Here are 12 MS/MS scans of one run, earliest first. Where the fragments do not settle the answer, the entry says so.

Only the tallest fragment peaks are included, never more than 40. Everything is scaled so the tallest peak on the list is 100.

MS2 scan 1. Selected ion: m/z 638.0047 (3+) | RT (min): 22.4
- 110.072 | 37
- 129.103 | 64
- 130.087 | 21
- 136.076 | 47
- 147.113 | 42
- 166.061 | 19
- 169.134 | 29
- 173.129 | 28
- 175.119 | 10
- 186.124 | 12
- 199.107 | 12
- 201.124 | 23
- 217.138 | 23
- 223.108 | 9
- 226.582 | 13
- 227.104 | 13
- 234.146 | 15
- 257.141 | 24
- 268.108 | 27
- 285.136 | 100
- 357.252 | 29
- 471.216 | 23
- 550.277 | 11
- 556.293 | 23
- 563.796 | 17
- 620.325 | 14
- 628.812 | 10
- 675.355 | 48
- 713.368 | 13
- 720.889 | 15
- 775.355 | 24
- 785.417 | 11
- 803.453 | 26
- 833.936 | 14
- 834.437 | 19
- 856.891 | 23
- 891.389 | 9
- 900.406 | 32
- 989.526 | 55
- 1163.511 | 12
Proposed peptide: LMPESGGSTHHLAHVPLK selected as M+1
Reliability: 90%
Modifications: none; Formula: C84H135N25O24S; Calculated monoisotopic mass: 1909.9833 Da; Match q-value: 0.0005; Neutral mass: 1910.992 Da (M+1 peak)
Annotation: 110.072 = immonium H; 129.103 = y1-H2O; 130.087 = y1-NH3; 147.113 = y1; 217.138 = a2; 357.252 = y3; 556.293 = y16^3+; 720.889 = y14^2+; 785.417 = y15^2+; 833.936 = y16^2+; 834.437 = y16^2+ isotope

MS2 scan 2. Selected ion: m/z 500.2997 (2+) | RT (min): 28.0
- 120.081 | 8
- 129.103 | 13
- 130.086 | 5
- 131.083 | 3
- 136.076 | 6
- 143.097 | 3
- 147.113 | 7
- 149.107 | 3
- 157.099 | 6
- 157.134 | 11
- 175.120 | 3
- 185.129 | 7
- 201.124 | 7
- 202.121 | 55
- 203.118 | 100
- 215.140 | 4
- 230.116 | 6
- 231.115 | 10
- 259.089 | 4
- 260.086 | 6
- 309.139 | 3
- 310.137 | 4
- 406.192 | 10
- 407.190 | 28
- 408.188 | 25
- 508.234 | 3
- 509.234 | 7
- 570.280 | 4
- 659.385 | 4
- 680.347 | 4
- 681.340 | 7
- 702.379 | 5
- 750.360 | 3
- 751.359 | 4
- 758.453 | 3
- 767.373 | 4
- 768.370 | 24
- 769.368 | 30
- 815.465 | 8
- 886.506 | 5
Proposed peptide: LALNAQIEK
Reliability: 85%
Modifications: none; Formula: C44H78N12O14; Calculated monoisotopic mass: 998.5760 Da; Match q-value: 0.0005; Neutral mass: 998.585 Da
Annotation: 129.103 = y1-H2O; 130.086 = y1-NH3; 147.113 = y1; 157.134 = a2; 185.129 = b2; 702.379 = y6; 815.465 = y7; 886.506 = y8

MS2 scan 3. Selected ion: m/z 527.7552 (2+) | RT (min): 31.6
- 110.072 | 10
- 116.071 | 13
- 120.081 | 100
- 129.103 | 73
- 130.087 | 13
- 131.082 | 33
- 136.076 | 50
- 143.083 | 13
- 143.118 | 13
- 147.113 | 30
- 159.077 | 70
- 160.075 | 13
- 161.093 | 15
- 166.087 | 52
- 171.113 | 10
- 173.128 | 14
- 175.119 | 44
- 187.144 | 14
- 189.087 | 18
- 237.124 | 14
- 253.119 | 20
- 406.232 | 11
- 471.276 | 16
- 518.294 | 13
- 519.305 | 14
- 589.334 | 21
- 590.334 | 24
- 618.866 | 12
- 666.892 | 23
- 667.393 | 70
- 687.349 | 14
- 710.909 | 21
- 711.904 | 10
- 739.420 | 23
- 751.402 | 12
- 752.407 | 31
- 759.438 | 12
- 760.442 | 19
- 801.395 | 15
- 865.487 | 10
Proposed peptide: KGWVSENSF selected as M+1
Reliability: 80%
Neutral mass: 1053.496 Da (M+1 peak)
Annotation: 120.081 = immonium F; 166.087 = y1; 253.119 = y2; 471.276 = b4; 687.349 = b6; 801.395 = b7

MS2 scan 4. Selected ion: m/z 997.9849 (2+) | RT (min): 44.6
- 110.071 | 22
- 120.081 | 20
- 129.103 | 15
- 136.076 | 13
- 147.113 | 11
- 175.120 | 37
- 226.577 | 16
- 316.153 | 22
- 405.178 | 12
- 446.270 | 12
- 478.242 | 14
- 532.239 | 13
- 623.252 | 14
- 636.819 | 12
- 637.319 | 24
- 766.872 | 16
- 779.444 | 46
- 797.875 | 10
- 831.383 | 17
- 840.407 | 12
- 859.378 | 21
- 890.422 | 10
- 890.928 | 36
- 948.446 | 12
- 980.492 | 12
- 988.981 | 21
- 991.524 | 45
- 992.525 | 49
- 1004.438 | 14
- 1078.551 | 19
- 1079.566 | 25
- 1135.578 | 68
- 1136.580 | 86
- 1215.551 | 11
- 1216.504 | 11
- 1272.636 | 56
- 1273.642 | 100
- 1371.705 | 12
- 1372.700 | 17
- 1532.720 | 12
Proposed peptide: VDTFC(+57.02)VHGSPDGYITGIR selected as M+1
Reliability: 99%
Modifications: carbamidomethylation on C5; Formula: C87H132N24O28S; Calculated monoisotopic mass: 1992.9364 Da; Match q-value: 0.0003; Neutral mass: 1993.955 Da (M+1 peak)
Annotation: 110.071 = immonium H; 120.081 = immonium F; 136.076 = immonium Y; 175.120 = y1; 316.153 = b3; 446.270 = y4; 623.252 = b5; 636.819 = y12^2+; 637.319 = y12^2+ isotope; 779.444 = y7; 831.383 = y15-NH3^2+; 859.378 = b7; 890.422 = y16^2+; 890.928 = y16^2+ isotope; 991.524 = y9; 992.525 = y9 isotope; 1078.551 = y10; 1135.578 = y11; 1136.580 = y11 isotope; 1272.636 = y12; 1273.642 = y12 isotope; 1371.705 = y13; 1372.700 = y13 isotope

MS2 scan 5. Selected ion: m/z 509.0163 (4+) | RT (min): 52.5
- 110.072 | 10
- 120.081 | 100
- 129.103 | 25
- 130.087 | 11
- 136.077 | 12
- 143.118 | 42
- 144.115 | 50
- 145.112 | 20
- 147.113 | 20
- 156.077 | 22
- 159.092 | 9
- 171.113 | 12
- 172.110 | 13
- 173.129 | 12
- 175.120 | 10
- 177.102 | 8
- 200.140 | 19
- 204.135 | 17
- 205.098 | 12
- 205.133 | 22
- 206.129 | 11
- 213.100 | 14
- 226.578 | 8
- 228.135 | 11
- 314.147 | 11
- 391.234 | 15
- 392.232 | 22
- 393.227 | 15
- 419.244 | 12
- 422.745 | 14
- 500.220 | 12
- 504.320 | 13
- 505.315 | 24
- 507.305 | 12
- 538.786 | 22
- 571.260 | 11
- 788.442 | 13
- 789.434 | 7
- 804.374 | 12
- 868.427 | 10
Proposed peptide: LNHHLSGLFGVSSLAWTGH
Reliability: 90%
Modifications: none; Formula: C93H137N27O25; Calculated monoisotopic mass: 2032.0279 Da; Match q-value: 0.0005; Neutral mass: 2032.036 Da
Annotation: 110.072 = immonium H; 120.081 = immonium F; 156.077 = y1; 159.092 = immonium W; 200.140 = a2; 213.100 = y2; 228.135 = b2; 314.147 = y3; 500.220 = y4; 538.786 = b10^2+; 571.260 = y5

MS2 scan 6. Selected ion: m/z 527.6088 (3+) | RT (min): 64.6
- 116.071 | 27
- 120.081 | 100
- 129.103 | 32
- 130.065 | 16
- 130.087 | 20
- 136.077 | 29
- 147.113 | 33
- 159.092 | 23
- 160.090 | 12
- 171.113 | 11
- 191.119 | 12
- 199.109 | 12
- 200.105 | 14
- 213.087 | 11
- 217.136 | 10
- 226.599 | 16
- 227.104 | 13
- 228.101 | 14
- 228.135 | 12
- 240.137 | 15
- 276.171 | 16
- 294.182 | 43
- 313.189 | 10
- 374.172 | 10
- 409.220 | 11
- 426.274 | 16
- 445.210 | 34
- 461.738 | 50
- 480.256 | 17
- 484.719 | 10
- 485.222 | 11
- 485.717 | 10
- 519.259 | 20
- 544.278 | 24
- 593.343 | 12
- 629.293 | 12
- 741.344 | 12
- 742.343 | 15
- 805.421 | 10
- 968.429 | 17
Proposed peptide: FATILNDPDLASFR selected as M+1
Reliability: 50%
Runners-up: FATILN(+0.98)DPDLASFR (30%)
Neutral mass: 1579.805 Da (M+1 peak)
Annotation (best match): 120.081 = immonium F; 191.119 = a2; 409.220 = y3; 480.256 = y4; 593.343 = y5; 805.421 = y7

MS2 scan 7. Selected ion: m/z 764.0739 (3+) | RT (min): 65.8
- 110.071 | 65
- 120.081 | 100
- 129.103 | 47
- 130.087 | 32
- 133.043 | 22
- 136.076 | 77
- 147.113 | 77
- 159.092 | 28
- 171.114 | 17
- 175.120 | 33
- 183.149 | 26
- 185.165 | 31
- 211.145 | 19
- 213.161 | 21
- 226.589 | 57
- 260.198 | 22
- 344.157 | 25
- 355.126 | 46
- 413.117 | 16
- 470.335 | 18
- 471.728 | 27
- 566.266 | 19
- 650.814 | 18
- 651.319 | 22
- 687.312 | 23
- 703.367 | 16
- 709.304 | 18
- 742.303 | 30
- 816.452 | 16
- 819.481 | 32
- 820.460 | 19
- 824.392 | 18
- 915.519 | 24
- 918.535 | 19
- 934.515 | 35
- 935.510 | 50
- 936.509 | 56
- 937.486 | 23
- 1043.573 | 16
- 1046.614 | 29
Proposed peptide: HPWEHVVGMGLGAVFANQLVK selected as M+1
Reliability: 90%
Modifications: none; Formula: C106H161N29O26S; Calculated monoisotopic mass: 2288.1888 Da; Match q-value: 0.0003; Neutral mass: 2289.200 Da (M+1 peak)
Annotation: 110.071 = immonium H; 120.081 = immonium F; 129.103 = y1-H2O; 130.087 = y1-NH3; 147.113 = y1; 159.092 = immonium W; 344.157 = b5^2+; 471.728 = b8^2+; 650.814 = b12^2+; 651.319 = b12^2+ isotope; 687.312 = b5; 819.481 = y7; 918.535 = y8; 1046.614 = y10

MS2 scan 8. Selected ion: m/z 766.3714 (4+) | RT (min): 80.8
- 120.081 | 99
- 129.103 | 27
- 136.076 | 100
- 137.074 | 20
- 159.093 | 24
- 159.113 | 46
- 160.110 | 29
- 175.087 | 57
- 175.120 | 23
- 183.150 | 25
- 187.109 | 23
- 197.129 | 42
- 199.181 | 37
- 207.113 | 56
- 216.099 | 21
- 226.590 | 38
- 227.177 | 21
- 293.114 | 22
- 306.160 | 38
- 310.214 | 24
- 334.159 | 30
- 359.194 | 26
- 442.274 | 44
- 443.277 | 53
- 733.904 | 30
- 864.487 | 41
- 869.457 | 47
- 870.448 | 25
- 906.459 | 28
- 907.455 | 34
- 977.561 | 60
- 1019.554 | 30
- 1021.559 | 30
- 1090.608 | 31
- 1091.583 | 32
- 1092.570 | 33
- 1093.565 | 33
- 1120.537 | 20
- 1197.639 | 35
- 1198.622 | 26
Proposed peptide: no confident match
Neutral mass: 3061.456 Da

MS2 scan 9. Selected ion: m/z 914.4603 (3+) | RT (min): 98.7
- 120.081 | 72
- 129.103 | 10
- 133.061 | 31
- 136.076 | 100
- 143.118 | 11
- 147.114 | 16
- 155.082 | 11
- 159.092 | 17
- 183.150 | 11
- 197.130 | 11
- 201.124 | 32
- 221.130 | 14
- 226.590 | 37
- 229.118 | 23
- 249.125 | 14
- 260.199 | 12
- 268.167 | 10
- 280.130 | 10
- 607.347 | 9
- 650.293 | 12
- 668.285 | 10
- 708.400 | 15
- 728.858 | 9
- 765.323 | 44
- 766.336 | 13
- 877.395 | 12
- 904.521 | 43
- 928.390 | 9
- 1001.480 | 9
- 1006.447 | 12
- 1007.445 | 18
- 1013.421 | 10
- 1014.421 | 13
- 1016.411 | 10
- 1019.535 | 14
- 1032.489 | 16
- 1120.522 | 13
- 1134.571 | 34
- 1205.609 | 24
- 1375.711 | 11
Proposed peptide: DLYPGGQYFDPLGLADDPVTFAELK
Reliability: 90%
Modifications: none; Formula: C128H185N27O40; Calculated monoisotopic mass: 2740.3272 Da; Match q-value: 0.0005; Neutral mass: 2740.359 Da
Annotation: 120.081 = immonium F; 129.103 = y1-H2O; 136.076 = immonium Y; 147.114 = y1; 155.082 = internal-PG; 197.130 = internal-PV; 201.124 = a2; 221.130 = internal-TF-CO; 229.118 = b2; 249.125 = internal-TF; 260.199 = y2; 268.167 = internal-PLG; 607.347 = y5; 650.293 = internal-PGGQYF; 708.400 = y6; 904.521 = y8; 1019.535 = y9; 1134.571 = y10; 1205.609 = y11; 1375.711 = y13

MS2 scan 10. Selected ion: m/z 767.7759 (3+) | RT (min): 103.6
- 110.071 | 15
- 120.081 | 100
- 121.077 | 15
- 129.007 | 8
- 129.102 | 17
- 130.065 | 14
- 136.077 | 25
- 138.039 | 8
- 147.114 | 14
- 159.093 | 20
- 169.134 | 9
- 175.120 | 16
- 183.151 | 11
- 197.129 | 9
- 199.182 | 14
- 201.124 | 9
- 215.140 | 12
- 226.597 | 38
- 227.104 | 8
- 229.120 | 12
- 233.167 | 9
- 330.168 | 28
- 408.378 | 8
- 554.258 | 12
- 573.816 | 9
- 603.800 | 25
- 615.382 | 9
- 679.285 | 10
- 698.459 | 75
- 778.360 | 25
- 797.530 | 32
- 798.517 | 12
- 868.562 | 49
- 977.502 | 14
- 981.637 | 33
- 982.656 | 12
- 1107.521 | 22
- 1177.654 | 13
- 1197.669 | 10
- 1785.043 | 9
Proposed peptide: FNAM(+15.99)QAVTLDVLLAVPVLLTR selected as M+1
Reliability: 90%
Modifications: oxidation on M4; Formula: C105H178N26O29S; Calculated monoisotopic mass: 2299.2974 Da; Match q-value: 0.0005; Neutral mass: 2300.306 Da (M+1 peak)
Annotation: 120.081 = immonium F; 169.134 = internal-VP-CO; 175.120 = y1; 197.129 = internal-VP; 201.124 = internal-VT; 215.140 = internal-TL; 229.120 = internal-LD; 330.168 = internal-TLD; 679.285 = b6; 698.459 = y6; 778.360 = b7; 797.530 = y7; 868.562 = y8; 981.637 = y9; 1107.521 = b10

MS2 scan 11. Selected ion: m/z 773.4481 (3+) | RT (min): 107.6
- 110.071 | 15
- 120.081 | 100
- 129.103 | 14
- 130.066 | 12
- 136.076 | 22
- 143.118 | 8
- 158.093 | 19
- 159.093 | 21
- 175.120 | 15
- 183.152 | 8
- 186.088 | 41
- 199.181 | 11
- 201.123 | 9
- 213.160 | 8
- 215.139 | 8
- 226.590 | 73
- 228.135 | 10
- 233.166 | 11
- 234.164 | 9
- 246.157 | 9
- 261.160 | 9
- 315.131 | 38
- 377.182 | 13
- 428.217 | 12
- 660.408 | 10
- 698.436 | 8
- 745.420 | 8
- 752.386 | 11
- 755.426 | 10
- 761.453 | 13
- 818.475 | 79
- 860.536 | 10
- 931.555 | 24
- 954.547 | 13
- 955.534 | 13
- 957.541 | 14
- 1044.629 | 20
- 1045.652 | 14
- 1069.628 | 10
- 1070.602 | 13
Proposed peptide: NAEIFSANTLLVILGTSLLTAR selected as M+1
Reliability: 85%
Modifications: none; Formula: C104H177N27O32; Calculated monoisotopic mass: 2316.3053 Da; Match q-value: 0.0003; Neutral mass: 2317.322 Da (M+1 peak)
Annotation: 120.081 = immonium F; 158.093 = a2; 175.120 = y1; 186.088 = b2; 201.123 = internal-SL; 213.160 = internal-LV; 215.139 = internal-TL; 233.166 = internal-IF-CO; 246.157 = y2; 261.160 = internal-IF; 315.131 = b3; 428.217 = b4; 660.408 = y6; 761.453 = y7; 818.475 = y8; 931.555 = y9

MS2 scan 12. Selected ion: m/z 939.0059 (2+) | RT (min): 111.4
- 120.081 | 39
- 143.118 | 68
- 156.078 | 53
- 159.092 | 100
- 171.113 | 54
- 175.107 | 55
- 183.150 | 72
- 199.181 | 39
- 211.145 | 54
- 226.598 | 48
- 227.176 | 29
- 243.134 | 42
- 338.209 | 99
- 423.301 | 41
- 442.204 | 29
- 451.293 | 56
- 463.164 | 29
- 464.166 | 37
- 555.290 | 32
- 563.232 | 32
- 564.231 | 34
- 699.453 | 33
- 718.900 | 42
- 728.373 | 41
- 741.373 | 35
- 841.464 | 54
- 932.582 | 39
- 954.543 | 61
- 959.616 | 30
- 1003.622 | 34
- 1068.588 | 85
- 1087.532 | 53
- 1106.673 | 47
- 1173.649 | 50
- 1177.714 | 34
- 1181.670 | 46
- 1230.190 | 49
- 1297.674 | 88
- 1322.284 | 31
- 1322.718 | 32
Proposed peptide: AVGVTHYLLGGIATTWAF
Reliability: 85%
Modifications: none; Formula: C90H133N21O23; Calculated monoisotopic mass: 1875.9883 Da; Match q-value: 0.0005; Neutral mass: 1875.997 Da
Annotation: 120.081 = immonium F; 143.118 = a2; 159.092 = immonium W; 171.113 = b2; 718.900 = b15-H2O^2+; 728.373 = b7; 841.464 = b8; 954.543 = b9; 1068.588 = b11; 1181.670 = b12

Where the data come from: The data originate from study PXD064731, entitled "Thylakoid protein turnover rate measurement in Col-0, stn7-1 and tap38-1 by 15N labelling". The origin of the sample is Arabidopsis thaliana. Experimental condition: strain: Col-0; genotype: wild type; treatment: 15N metabolic labelling. Proteins were digested with trypsin. Acquisition: HCD on Orbitrap Exploris 240.